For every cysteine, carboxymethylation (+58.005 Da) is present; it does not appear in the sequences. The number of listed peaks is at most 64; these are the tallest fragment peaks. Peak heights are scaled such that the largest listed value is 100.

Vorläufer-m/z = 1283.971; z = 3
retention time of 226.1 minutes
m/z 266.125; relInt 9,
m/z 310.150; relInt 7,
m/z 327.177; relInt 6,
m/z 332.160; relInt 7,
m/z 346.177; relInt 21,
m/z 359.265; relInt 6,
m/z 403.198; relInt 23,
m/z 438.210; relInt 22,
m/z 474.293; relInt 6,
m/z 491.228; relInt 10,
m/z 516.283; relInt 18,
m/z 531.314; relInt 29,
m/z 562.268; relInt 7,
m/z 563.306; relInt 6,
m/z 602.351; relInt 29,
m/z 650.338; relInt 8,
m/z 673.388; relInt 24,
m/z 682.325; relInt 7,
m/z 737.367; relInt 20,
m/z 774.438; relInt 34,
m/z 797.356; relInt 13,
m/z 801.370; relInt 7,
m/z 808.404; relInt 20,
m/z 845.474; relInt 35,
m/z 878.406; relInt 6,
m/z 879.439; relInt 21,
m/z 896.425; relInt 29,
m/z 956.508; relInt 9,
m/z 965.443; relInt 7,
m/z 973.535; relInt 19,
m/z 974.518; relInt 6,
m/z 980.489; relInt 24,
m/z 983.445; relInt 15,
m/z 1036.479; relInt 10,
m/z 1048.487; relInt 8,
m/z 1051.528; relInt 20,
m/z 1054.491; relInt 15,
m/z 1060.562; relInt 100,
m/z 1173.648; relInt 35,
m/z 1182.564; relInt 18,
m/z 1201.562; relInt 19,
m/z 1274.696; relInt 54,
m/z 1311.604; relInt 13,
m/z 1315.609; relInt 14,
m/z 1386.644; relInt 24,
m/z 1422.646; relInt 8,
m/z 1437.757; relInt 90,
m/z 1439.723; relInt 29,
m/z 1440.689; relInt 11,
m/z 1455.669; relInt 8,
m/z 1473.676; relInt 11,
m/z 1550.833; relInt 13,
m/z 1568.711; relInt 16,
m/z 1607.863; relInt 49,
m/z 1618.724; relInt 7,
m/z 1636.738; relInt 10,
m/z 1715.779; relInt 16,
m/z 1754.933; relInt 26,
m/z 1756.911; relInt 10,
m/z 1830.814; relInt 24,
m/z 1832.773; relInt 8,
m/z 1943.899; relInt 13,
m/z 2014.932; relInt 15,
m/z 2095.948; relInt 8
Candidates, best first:
- ATHQPFDVSAFNASYSDSGLFGIYTISQATAAGDVIK - fairly confident
PTMs: none
Matched intensity: 65%
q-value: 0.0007
Order taken from the database: A1-H3, P5-F6, S9-A10, S16-L20, V35-K37
Labelled peaks:
y3	359.265
y4	474.293
y5	531.314
y6	602.351
y7	673.388
y8	774.438
y9	845.474
y10	973.535
y11	1060.562
y12	1173.648
y13	1274.696
y14	1437.757
y15	1550.833
y16	1607.863
y17	1754.933
b3	310.150
b4	438.210
b6	682.325
b7	797.356
b8	896.425
b10	1054.491
b11	1201.562
b12	1315.609
b13	1386.644
b14	1473.676
b15	1636.738
b20	2095.948
y10-NH3	956.508
b8-H2O	878.406
b9-H2O	965.443
b10-H2O	1036.479
b14-H2O	1455.669
b15-H2O	1618.724
HQ internal	266.125

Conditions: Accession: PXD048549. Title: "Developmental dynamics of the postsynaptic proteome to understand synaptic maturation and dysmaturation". The study covers Callithrix jacchus and Mus musculus. The proteins underwent trypsin digestion. Data were collected with HCD fragmentation on Q Exactive HF-X.